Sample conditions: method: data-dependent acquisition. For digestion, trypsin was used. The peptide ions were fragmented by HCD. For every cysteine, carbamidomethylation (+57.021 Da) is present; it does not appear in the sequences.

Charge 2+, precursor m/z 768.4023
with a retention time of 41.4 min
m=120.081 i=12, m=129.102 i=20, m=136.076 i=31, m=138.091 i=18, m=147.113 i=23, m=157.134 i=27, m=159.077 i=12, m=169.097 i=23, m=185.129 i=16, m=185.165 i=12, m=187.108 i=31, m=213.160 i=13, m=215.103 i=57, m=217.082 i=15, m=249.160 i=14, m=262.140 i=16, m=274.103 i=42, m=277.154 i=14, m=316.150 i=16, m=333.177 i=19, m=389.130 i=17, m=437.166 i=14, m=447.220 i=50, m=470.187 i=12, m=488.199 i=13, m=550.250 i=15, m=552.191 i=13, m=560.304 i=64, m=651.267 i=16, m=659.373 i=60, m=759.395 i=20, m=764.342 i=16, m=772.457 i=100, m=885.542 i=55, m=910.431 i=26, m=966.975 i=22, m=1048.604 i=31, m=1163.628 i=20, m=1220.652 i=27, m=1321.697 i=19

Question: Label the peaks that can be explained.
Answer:
147.113 y1 +K
262.140 y2 +D
333.177 y3 +A
447.220 y4 +N
560.304 y5 +L
659.373 y6 +V
772.457 y7 +I
885.542 y8 +I
1048.604 y9 +Y
1163.628 y10 +D
1220.652 y11 +G
1321.697 y12 +T
215.103 b2 +VD
316.150 b3 +T
488.199 b5 +GD
651.267 b6 +Y
764.342 b7 +I
129.102 y1-H2O
470.187 b5-H2O
187.108 a2
759.395 parent-H2O 2+
159.077 int TG
185.165 int IV-CO
213.160 int IV
217.082 int DT
249.160 int YI-CO
274.103 int DTG
277.154 int YI
389.130 int DTGD
437.166 int TGDY
136.076 imm(Y)

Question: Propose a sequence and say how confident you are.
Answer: VDTGDYIIVLNADK (0.99)

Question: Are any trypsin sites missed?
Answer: No missed sites.

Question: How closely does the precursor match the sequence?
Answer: theoretical_mz=768.4012; error=+1.4 ppm.

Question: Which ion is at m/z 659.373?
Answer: At m/z 659.373 the ion is y6, which denotes the last 6 residues (VLNADK), charge 1+.

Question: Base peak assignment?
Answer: The peak at m/z 772.457 is assigned to y7, which represents the last 7 residues (IVLNADK), charge 1+.